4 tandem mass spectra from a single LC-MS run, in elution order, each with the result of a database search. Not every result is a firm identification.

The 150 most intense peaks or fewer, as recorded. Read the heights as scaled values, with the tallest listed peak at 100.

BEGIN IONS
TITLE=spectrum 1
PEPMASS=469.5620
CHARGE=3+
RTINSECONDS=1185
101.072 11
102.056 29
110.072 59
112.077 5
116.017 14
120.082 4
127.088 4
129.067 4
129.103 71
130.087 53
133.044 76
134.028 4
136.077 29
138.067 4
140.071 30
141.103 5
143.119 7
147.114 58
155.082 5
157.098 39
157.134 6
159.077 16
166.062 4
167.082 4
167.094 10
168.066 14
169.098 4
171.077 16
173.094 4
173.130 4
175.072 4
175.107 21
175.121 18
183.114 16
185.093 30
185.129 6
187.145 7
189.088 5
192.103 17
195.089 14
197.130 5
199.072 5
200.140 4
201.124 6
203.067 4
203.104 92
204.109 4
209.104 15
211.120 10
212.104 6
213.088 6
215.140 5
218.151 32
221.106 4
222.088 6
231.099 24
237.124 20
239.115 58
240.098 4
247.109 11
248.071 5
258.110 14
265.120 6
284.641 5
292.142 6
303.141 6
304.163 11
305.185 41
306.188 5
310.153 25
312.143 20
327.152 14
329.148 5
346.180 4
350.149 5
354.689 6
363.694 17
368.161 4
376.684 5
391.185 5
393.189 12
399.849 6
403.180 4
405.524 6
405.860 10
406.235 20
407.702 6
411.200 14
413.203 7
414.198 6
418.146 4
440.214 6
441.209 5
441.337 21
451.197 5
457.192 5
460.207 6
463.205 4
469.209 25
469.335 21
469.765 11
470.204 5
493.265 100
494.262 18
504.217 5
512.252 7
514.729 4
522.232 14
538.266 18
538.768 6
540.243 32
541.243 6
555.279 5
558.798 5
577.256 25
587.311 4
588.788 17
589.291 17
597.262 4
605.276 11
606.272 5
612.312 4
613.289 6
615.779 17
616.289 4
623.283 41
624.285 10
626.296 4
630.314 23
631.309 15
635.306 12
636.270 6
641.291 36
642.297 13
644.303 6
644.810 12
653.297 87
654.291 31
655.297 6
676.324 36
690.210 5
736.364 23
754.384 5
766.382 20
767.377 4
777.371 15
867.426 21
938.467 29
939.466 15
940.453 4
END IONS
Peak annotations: 147.114 y(1) +K, 218.151 y(2) +A, 305.185 y(3) +S, 406.235 y(4) +T, 493.265 y(5) +S, 653.297 y(6) +C(+57.02), 327.152 y(6)++, 766.382 y(7) +L, 867.426 y(8) +T, 938.467 y(9) +A, 538.266 y(10)++ +H, 588.788 y(11)++ +T, 231.099 b(2) +TQ(+0.98), 540.243 b(5) +THA, 641.291 b(6) +T, 754.384 b(7) +L, 129.103 y(1)-H2O, 130.087 y(1)-NH3, 200.140 y(2)-H2O, 201.124 y(2)-NH3, 636.270 y(6)-NH3, 644.303 y(12)-H2O++, 213.088 b(2)-H2O, 451.197 b(4)-H2O, 522.232 b(5)-H2O, 623.283 b(6)-H2O, 312.143 b(6)-H2O++, 736.364 b(7)-H2O, 203.104 a(2), 512.252 a(5), 155.082 int(AT-H2O), 159.077 int(SA), 171.077 int(ST-H2O), 173.094 int(AT), 187.145 int(TL-CO), 189.088 int(ST), 197.130 int(TL-H2O), 209.104 int(HA), 211.120 int(TH-CO), 215.140 int(TL), 221.106 int(TH-H2O), 239.115 int(TH), 248.071 int(C(+57.02)S), 292.142 int(THA-H2O), 310.153 int(THA), 350.149 int(Q(+0.98)TH-H2O), 368.161 int(Q(+0.98)TH), 411.200 int(THAT), 110.072 imm H, 133.044 imm C(cam), 204.109 a(2) iso1, 306.188 y(3) iso1, 538.768 y(10)++ iso1, 541.243 b(5) iso1, 589.291 y(11)++ iso1, 624.285 b(6)-H2O iso1, 642.297 b(6) iso1, 939.466 y(9) iso1
What it could be:
1. TQ(+0.98)THATLC(+57.02)STSAK: 0.99
Source protein: Dihydropyrimidine dehydrogenase [NADP(+)] (DPYD, Q12882)
Neutral mass: 1405.664 Da
Residues the ladder does not order: T1-Q2

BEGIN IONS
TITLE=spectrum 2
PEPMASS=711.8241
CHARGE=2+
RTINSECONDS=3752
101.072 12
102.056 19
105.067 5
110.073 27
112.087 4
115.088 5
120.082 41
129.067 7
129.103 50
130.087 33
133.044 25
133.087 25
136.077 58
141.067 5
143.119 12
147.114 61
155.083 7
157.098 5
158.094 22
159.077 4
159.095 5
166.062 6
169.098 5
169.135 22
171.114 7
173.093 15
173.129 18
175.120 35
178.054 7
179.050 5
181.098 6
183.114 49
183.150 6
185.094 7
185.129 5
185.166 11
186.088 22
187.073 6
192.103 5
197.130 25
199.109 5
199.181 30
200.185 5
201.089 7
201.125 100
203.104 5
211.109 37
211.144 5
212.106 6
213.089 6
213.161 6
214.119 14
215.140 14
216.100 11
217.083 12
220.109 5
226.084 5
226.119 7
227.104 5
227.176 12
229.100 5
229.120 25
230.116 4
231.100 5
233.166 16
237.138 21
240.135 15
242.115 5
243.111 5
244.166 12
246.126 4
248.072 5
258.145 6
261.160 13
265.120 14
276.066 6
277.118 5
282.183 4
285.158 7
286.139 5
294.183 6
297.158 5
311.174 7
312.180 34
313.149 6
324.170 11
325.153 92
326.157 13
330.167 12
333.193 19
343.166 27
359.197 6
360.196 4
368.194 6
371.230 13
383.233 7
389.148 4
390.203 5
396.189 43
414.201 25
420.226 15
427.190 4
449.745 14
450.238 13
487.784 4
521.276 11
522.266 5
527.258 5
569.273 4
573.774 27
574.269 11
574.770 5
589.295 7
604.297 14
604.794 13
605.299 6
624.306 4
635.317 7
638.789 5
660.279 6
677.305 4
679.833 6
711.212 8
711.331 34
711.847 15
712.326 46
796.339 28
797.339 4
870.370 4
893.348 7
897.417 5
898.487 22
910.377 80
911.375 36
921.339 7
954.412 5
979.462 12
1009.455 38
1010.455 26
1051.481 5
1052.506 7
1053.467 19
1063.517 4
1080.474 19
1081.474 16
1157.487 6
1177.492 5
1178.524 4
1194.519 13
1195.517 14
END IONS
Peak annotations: 147.114 y(1) +K, 333.193 y(2) +W, 420.226 y(3) +S, 521.276 y(4) +T, 796.339 y(6) +C(+57.02)N(+0.98), 910.377 y(7) +N, 1009.455 y(8) +V, 1080.474 y(9) +A, 1194.519 y(10) +N, 229.120 b(2) +EV, 343.166 b(3) +N, 414.201 b(4) +A, 129.103 y(1)-H2O, 130.087 y(1)-NH3, 893.348 y(7)-NH3, 1177.492 y(10)-NH3, 638.789 y(11)-NH3++, 211.109 b(2)-H2O, 325.153 b(3)-H2O, 396.189 b(4)-H2O, 102.056 a(1), 201.125 a(2), 285.158 int(VNA), 133.044 imm C(cam), 159.095 imm W, 326.157 b(3)-H2O iso1, 797.339 y(6) iso1, 911.375 y(7) iso1, 1010.455 y(8) iso1, 1081.474 y(9) iso1, 1195.517 y(10) iso1
What it could be:
1. EVNAVNC(+57.02)N(+0.98)TSWK: 0.80
2. EVNAVN(+0.98)C(+57.02)NTSWK: 0.20
Too few site-determining ions to place the modification firmly.
Source protein: Inositol 1,4,5-trisphosphate-gated calcium channel ITPR2 (ITPR2, Q14571)
Neutral mass: 1421.634 Da

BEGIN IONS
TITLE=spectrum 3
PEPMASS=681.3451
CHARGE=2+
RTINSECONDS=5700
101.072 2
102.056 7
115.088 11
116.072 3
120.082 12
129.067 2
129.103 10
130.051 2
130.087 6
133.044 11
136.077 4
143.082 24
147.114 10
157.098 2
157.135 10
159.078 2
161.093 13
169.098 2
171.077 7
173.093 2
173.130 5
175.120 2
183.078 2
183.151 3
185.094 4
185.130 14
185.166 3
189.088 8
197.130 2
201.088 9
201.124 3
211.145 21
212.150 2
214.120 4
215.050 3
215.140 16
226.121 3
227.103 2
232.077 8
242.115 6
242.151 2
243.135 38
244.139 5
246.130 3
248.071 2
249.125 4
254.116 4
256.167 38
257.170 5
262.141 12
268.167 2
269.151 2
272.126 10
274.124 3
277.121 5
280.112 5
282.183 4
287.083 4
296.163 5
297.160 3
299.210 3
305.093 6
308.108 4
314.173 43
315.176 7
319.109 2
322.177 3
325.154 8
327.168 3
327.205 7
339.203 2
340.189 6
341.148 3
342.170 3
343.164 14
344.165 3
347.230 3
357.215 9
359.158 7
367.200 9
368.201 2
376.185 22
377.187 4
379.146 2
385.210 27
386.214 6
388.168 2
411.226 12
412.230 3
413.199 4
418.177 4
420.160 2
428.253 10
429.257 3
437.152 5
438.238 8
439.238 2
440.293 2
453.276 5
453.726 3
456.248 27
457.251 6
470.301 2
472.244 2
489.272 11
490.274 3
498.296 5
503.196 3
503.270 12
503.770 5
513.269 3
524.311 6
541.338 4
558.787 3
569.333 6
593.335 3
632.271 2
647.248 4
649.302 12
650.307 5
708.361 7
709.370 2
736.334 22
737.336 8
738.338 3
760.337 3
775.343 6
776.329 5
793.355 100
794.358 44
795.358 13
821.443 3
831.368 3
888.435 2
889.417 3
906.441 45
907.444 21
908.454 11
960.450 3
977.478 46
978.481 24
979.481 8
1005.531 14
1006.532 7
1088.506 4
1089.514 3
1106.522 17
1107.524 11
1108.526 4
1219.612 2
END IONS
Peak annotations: 147.114 y(1) +K, 262.141 y(2) +N(+0.98), 376.185 y(3) +N, 489.272 y(4) +L, 649.302 y(5) +C(+57.02), 736.334 y(6) +S, 793.355 y(7) +G, 906.441 y(8) +L, 453.726 y(8)++, 977.478 y(9) +A, 1106.522 y(10) +E, 1219.612 y(11) +L, 143.082 b(2) +AA, 256.167 b(3) +L, 385.210 b(4) +E, 456.248 b(5) +A, 569.333 b(6) +L, 129.103 y(1)-H2O, 130.087 y(1)-NH3, 359.158 y(3)-NH3, 472.244 y(4)-NH3, 632.271 y(5)-NH3, 775.343 y(7)-H2O, 776.329 y(7)-NH3, 888.435 y(8)-H2O, 889.417 y(8)-NH3, 960.450 y(9)-NH3, 1088.506 y(10)-H2O, 367.200 b(4)-H2O, 438.238 b(5)-H2O, 115.088 a(2), 357.215 a(4), 428.253 a(5), 541.338 a(6), 157.135 int(AL-CO), 173.093 int(EA-CO), 183.078 int(EA-H2O), 185.130 int(AL), 201.088 int(EA), 215.140 int(LE-CO), 242.151 int(ALG), 243.135 int(LE), 246.130 int(C(+57.02)L-CO), 248.071 int(SC(+57.02)), 274.124 int(C(+57.02)L), 287.083 int(GSC(+57.02)-H2O), 296.163 int(ALE-H2O), 305.093 int(GSC(+57.02)), 314.173 int(ALE), 343.164 int(LNN(+0.98)), 388.168 int(C(+57.02)LN), 418.177 int(LGSC(+57.02)), 503.196 int(C(+57.02)LNN(+0.98)), 102.056 imm E, 133.044 imm C(cam), 244.139 int(LE) iso1, 257.170 b(3) iso1, 315.176 int(ALE) iso1, 344.165 int(LNN(+0.98)) iso1, 368.201 b(4)-H2O iso1, 377.187 y(3) iso1, 386.214 b(4) iso1, 429.257 a(5) iso1, 439.238 b(5)-H2O iso1, 457.251 b(5) iso1, 490.274 y(4) iso1, 650.307 y(5) iso1, 737.336 y(6) iso1, 738.338 y(6) iso2, 794.358 y(7) iso1, 795.358 y(7) iso2, 907.444 y(8) iso1, 908.454 y(8) iso2, 978.481 y(9) iso1, 979.481 y(9) iso2, 1089.514 y(10)-H2O iso1, 1107.524 y(10) iso1, 1108.526 y(10) iso2
What it could be:
1. AALEALGSC(+57.02)LNN(+0.98)K: 0.99
Source protein: Serine hydroxymethyltransferase, mitochondrial (SHMT2, P34897)
Neutral mass: 1360.676 Da
Residues the ladder does not order: none

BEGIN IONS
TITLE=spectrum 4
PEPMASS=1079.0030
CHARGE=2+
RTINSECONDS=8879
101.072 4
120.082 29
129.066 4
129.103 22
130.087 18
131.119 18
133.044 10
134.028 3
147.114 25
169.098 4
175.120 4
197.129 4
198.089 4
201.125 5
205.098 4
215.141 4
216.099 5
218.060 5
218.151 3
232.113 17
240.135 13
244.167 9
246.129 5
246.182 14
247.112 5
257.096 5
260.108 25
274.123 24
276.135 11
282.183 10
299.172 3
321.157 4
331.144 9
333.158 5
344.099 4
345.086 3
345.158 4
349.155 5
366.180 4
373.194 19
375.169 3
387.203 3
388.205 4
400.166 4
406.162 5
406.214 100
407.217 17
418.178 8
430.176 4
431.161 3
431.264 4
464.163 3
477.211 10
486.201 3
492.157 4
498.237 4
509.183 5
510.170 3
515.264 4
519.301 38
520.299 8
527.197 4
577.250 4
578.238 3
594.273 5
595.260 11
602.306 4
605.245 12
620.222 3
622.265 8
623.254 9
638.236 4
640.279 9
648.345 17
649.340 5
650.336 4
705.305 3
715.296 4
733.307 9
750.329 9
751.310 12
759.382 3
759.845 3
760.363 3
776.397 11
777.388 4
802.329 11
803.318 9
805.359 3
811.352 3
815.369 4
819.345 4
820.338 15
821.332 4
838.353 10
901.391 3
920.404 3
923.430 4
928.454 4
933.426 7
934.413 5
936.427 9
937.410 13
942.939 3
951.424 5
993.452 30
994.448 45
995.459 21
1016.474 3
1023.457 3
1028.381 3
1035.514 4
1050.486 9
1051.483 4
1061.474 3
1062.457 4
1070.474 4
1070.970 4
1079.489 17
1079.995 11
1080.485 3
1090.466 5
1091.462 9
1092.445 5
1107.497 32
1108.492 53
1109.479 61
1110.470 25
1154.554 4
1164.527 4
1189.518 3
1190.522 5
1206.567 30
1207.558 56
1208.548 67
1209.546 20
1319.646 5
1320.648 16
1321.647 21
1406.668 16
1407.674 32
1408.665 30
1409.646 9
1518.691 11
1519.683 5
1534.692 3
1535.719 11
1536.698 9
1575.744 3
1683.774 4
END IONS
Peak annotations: 147.114 y(1) +K, 246.182 y(2) +V, 406.214 y(3) +C(+57.02), 519.301 y(4) +I, 648.345 y(5) +E, 776.397 y(6) +Q, 936.427 y(7) +C(+57.02), 993.452 y(8) +G, 1107.497 y(9) +N, 1206.567 y(10) +V, 1319.646 y(11) +I, 1406.668 y(12) +S, 1535.719 y(13) +Q(+0.98), 274.123 b(2) +LC(+57.02), 331.144 b(3) +G, 418.178 b(4) +S, 622.265 b(6) +GF, 751.310 b(7) +Q(+0.98), 838.353 b(8) +S, 951.424 b(9) +I, 1050.486 b(10) +V, 1164.527 b(11) +N, 129.103 y(1)-H2O, 130.087 y(1)-NH3, 388.205 y(3)-H2O, 759.382 y(6)-NH3, 1090.466 y(9)-NH3, 1189.518 y(10)-NH3, 1518.691 y(13)-NH3, 759.845 y(13)-NH3++, 400.166 b(4)-H2O, 733.307 b(7)-H2O, 820.338 b(8)-H2O, 933.426 b(9)-H2O, 934.413 b(9)-NH3, 246.129 a(2), 594.273 a(6), 923.430 a(9), 1070.474 precursor-NH3++, 201.125 int(SI), 205.098 int(GF), 218.060 int(C(+57.02)G), 232.113 int(C(+57.02)V-CO), 260.108 int(C(+57.02)V), 373.194 int(IC(+57.02)V), 101.072 imm Q, 120.082 imm F, 133.044 imm C(cam), 407.217 y(3) iso1, 520.299 y(4) iso1, 1051.483 b(10) iso1, 1070.970 precursor-NH3++ iso1, 1190.522 y(10)-NH3 iso1, 1519.683 y(13)-NH3 iso1
What it could be:
1. LC(+57.02)GSGFQ(+0.98)SIVNGC(+57.02)QEIC(+57.02)VK: 0.85
2. LC(+57.02)GSGFQSIVN(+0.98)GC(+57.02)QEIC(+57.02)VK: 0.15
Too few site-determining ions to place the modification firmly.
Source protein: 3-ketoacyl-CoA thiolase, mitochondrial (ACAA2, P42765)
Neutral mass: 2155.991 Da
Residues the ladder does not order: L1-C2, G5-F6

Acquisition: The sample was taken from Homo sapiens. The sample: method: Q Exactive, LC-MS/MS. The proteins were cleaved with trypsin. Method used for fragmentation: HCD.